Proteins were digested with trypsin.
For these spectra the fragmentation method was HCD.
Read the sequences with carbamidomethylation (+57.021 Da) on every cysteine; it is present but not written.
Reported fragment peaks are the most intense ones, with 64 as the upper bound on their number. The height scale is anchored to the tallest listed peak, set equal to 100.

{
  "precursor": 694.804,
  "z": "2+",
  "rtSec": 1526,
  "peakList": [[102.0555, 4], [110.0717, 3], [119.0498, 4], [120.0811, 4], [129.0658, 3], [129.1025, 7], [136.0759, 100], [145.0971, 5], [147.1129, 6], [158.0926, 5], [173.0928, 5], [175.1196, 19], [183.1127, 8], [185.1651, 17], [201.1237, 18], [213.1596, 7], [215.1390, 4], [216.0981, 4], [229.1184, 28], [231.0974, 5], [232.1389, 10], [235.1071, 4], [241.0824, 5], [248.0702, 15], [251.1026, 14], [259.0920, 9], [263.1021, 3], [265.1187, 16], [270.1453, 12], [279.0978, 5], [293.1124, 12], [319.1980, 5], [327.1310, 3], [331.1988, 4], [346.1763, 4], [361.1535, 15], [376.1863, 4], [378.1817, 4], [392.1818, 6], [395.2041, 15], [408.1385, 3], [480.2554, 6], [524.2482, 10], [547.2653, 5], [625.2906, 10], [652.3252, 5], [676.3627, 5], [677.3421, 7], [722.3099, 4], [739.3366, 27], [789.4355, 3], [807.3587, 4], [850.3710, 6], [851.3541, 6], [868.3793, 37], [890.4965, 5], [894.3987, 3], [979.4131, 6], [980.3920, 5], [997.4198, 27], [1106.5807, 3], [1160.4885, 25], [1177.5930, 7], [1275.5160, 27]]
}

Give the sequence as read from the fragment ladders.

The precursor is at m/z 694.804, its charge is 2+, and its neutral mass is 1387.593 Da.

Stepping through the y ions from the C-terminus, beginning from water plus a proton (19.018):
y1 175.1196: +156.1018 = R
y2 232.1389: +57.0193 = G
y3 395.2041: +163.0652 = Y
y4 524.2482: +129.0441 = E
y5 625.2906: +101.0424 = T
y6 739.3366: +114.0460 = N
y7 868.3793: +129.0427 = E
y8 997.4198: +129.0405 = E
y9 1160.4885: +163.0687 = Y
y10 1275.5160: +115.0275 = D
Gap between the last y ion and the whole peptide (MH+): 113.08 = L/I

b fragments, read from the N-terminus, starting with one proton (1.007):
b2 229.1184: +228.1111 = a gap (could be D + L/I, or E + V, or M + P, in either order)
b3 392.1818: +163.0634 = Y

Match = IDYEENTEYGR, mass (calc.) = 1387.589 Da. The masses do not tell L from I, so that choice is not read from the ladders.

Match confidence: very high
Fragment matches: 136.0759 -> imm(Y), 868.3793 -> y7+, 229.1184 -> b2+, 739.3366 -> y6+, 997.4198 -> y8+, 1275.5160 -> y10+, 1160.4885 -> y9+, 175.1196 -> y1+, 201.1237 -> a2+, 265.1187 -> internal YE-CO, 395.2041 -> y3+, 251.1026 -> internal DY-CO, 293.1124 -> internal YE, 625.2906 -> y5+, 232.1389 -> y2+, 524.2482 -> y4+, 259.0920 -> internal EE, 850.3710 -> y7-H2O+, 979.4131 -> y8-H2O+, 851.3541 -> y7-NH3+, 392.1818 -> b3+, 231.0974 -> internal TE, 158.0926 -> y1-NH3+, 279.0978 -> internal DY, 980.3920 -> y8-NH3+, 241.0824 -> internal EE-H2O, 102.0555 -> imm(E), 378.1817 -> y3-NH3+, 216.0981 -> internal NT, 722.3099 -> y6-NH3+, 408.1385 -> internal DYE